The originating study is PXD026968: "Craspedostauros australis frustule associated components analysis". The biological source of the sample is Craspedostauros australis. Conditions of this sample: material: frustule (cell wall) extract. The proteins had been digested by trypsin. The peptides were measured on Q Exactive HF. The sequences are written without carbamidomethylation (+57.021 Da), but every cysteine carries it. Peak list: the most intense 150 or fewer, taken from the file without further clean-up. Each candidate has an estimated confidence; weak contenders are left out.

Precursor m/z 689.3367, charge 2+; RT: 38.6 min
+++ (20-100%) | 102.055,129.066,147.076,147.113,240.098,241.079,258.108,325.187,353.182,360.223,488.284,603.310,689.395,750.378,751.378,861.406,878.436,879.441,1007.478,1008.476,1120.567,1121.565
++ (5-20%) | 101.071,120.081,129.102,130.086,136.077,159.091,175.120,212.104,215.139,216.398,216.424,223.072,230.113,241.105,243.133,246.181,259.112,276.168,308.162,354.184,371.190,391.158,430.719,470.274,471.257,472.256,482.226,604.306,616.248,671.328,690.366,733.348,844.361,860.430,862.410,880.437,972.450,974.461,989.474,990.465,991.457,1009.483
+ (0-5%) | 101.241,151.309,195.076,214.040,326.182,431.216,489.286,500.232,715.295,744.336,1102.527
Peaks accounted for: y1 at 147.113, y2 at 246.181, y3 at 360.223, y4 at 488.284, y5 at 603.310, y6 at 750.378, y7 at 878.436, y8 at 1007.478, y9 at 1120.567, b2 at 258.108, b3 at 371.190, b4 at 500.232, y1-H2O at 129.102, y1-NH3 at 130.086, y4-H2O at 470.274, y4-NH3 at 471.257, y6-NH3 at 733.348, y7-H2O at 860.430, y7-NH3 at 861.406, y7-H2O++ at 430.719, y8-H2O at 989.474, b2-H2O at 240.098, b2-NH3 at 241.079, b3-H2O at 353.182, b4-H2O at 482.226, a1 at 102.055, a2 at 230.113, internal-IE-CO at 215.139, internal-IE at 243.133, internal-QFD at 391.158, imm(Q) at 101.071, imm(F) at 120.081, b2 13C at 259.112, b3-H2O 13C at 354.184, y7-H2O++ 13C at 431.216, y4-NH3 13C at 472.256, y4 13C at 489.286, y6 13C at 751.378, y7-NH3 13C at 862.410, y7 13C at 879.441, y7 13C2 at 880.437, y8 13C at 1008.476, y8 13C2 at 1009.483, y9 13C at 1121.565
First choice: EQIEQFDQNVK
ID confidence: firm
Could also be: none in contention
Chemical formula: C59H92N16O22 | Calculated monoisotopic mass: 1376.6572 Da | Matched intensity: 75% | Cleavages seen: 9 of 10 | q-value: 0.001 | Order not fixed by the main ion series: E1-Q2